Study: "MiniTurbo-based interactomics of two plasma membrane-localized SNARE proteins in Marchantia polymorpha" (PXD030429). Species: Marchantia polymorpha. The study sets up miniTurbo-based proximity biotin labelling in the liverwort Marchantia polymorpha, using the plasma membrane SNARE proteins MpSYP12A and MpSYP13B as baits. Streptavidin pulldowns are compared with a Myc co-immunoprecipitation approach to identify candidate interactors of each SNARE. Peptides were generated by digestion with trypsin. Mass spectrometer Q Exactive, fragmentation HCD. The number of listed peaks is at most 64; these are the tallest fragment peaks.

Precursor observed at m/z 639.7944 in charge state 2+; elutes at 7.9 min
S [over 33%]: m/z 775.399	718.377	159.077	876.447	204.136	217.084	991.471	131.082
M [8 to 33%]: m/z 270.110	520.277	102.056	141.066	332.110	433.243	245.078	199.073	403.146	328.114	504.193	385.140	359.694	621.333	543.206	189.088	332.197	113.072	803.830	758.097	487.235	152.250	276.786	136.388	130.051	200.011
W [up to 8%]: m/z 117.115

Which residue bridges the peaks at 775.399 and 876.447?
gap=101.048; residue=threonine (T); residue mass=101.048

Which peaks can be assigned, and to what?
y2 +GK 204.136, y3 +Q 332.197, y4 +T 433.243, y5 +S 520.277, y6 +T 621.333, y7 +P 718.377, y7^2+ 359.694, y8 +G 775.399, y9 +T 876.447, y10 +D 991.471, b2 +AS 159.077, b4 +ED 403.146, b5 +T 504.193, y10-H2O^2+ 487.235, b2-H2O 141.066, b3-H2O 270.110, b4-H2O 385.140, b6-H2O 543.206, a2 131.082, internal TS 189.088, internal SE-H2O 199.073, internal SE 217.084, internal ED 245.078, internal SED 332.110, imm(E) 102.056

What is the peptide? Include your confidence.
ASEDTGPTSTQGK
Match probability: 0.99
Competing matches: none found

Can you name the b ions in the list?
b2, b4 and b5.

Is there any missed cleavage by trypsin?
There are none.

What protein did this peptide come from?
Uncharacterized protein (AXG93_3556s1030, A0A176WJB8), residues 1127 to 1139.